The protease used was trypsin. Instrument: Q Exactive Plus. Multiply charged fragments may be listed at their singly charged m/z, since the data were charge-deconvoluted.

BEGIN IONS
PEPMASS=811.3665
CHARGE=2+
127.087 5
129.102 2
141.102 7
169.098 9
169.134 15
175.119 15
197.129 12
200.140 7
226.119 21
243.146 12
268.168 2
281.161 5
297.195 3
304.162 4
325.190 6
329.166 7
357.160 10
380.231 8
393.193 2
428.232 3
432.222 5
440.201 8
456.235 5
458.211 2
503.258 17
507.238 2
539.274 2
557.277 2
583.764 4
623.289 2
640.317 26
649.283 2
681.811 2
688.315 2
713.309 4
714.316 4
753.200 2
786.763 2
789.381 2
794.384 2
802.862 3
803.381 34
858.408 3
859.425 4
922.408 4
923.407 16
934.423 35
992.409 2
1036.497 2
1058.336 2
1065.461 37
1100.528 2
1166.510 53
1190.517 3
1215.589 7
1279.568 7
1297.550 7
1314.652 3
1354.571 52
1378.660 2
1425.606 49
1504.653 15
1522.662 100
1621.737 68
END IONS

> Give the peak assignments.
ion	m/z
y1	175.119
y2	304.162
y3	432.222
y4	503.258
y5	640.317
y6	803.381
y7	934.423
y8	1065.461
y9	1166.510
y9 2+	583.764
y10	1297.550
y10 2+	649.283
y11	1354.571
y12	1425.606
y12 2+	713.309
y13	1522.662
b2	197.129
b3	268.168
b4	325.190
b6	557.277
b7	688.315
b11	1190.517
y5-NH3	623.289
y13-H2O	1504.653
a2	169.134
a4	297.195
precursor-NH3 2+	802.862
precursor	1621.737
internal PA-CO	141.102
internal PA	169.098
internal PAG	226.119
internal PAGM	357.160
internal PAGMT	458.211

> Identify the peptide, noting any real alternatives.
VPAGMTMMYHAQER, confident

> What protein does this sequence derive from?
nitrate reductase (quinone) (narG, A0A0M7FS74), residues 1155 to 1168 (other genes whose proteins hold it: 8).

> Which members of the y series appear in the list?
y1, y2, y3, y4, y5, y6, y7, y8, y9, y10, y11, y12 and y13.